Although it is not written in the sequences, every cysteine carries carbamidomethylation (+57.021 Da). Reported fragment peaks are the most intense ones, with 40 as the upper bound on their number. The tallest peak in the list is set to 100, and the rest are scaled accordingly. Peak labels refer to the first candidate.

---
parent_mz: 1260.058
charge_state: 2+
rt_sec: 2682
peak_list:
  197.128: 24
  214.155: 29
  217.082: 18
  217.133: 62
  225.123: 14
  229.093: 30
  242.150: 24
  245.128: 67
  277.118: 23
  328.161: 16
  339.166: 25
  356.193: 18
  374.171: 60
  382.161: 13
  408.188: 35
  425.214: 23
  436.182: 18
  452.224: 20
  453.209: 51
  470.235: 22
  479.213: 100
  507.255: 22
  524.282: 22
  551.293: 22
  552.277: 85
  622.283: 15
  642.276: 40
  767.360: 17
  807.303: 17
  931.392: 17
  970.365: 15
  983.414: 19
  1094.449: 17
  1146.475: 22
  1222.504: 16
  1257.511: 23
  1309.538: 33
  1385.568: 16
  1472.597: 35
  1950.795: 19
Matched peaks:
214.155 → a2
217.082 → y2-H2O
217.133 → int. PF-CO
225.123 → b2-NH3
229.093 → int. NN
242.150 → b2
245.128 → int. PF
277.118 → int. FE
328.161 → int. NNV
339.166 → b3-NH3
356.193 → b3
374.171 → int. PFE
382.161 → y3
408.188 → int. YPF
452.224 → b4-H2O
453.209 → b4-NH3
470.235 → b4
479.213 → y4
551.293 → b5-H2O
552.277 → b5-NH3
642.276 → y5
767.360 → b8-NH3
1950.795 → y17
Match: QLNNVSGASSLNDNHYYYPFES
Posterior probability: 90%
Modifications: none | Chemical formula: C111H155N29O39 | Share of listed intensity explained: 70% | Termini: one end was not made by the enzyme | Residues the ladder does not order: Q1-L2, S6-Y17, F20-S22

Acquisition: Sample species: Prevotella intermedia ATCC 25611 = DSM 20706. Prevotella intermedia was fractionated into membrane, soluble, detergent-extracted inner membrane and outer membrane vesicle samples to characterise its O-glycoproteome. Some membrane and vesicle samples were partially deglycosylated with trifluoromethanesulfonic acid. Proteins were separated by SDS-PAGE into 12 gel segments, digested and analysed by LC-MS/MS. Experimental condition: strain: ATCC 25611. Proteolytic enzyme: trypsin. The mass spectrometer used for acquisition was Orbitrap Fusion Lumos.